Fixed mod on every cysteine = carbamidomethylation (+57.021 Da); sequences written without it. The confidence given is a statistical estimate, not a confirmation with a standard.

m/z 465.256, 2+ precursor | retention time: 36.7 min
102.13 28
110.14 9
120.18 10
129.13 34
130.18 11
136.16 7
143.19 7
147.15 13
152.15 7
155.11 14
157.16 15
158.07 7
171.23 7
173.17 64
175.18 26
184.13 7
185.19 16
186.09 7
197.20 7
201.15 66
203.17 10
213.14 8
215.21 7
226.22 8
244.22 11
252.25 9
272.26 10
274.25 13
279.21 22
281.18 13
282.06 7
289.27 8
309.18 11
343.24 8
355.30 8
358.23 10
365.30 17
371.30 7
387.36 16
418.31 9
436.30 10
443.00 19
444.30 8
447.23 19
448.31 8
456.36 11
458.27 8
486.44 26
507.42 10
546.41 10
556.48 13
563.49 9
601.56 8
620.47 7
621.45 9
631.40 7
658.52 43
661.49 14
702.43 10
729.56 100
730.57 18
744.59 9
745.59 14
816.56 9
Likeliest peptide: AEAGDVLVR - 0.99
Modified residues: none | Bond coverage: 7 of 8 | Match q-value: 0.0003
Matched peaks: 175.18 y1 +R, 274.25 y2 +V, 387.36 y3 +L, 486.44 y4 +V, 601.56 y5 +D, 658.52 y6 +G, 729.56 y7 +A, 365.30 y7^2, 201.15 b2 +AE, 272.26 b3 +A, 444.30 b5 +GD, 157.16 y1-18, 184.13 b2-17, 173.17 a2, 244.22 a3, 456.36 p-18^2, 730.57 y7 isotope

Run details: Digestion protease: trypsin. Peptide fragmentation: HCD. Fragment tolerance: 0.5 m/z.